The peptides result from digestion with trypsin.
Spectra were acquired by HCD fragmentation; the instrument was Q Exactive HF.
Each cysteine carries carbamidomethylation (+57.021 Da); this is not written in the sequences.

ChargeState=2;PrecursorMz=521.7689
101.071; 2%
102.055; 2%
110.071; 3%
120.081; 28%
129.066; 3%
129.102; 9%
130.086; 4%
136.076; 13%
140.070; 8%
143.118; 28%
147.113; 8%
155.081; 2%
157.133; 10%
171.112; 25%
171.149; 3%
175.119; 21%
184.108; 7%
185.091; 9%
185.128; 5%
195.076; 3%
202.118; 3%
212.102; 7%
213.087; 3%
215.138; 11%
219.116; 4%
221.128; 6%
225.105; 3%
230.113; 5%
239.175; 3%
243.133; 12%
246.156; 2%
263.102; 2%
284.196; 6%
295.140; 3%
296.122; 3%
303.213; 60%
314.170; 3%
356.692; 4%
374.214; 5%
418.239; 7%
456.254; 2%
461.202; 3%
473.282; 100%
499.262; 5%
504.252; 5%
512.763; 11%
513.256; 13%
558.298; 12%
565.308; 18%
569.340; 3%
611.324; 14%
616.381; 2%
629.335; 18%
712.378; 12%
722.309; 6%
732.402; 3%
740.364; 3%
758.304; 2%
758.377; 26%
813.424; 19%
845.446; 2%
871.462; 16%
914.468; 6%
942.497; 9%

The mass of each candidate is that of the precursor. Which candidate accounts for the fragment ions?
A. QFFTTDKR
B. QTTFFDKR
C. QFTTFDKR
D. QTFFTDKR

Selected: B, QTTFFDKR. Series b and y, matched ions: 4 for A, 9 for B, 5 for C and 6 for D.

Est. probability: 99%
What each peak is: 175.119 [y_1], 303.213 [y_2], 418.239 [y_3], 565.308 [y_4], 712.378 [y_5], 356.692 [y_5++], 813.424 [y_6], 914.468 [y_7], 230.113 [b_2], 212.102 [b_2-H2O], 213.087 [b_2-NH3], 461.202 [b_4-NH3], 722.309 [b_6-H2O], 101.071 [a_1], 202.118 [a_2], 512.763 [precursor-H2O++], 513.256 [precursor-NH3++], 120.081 [imm F]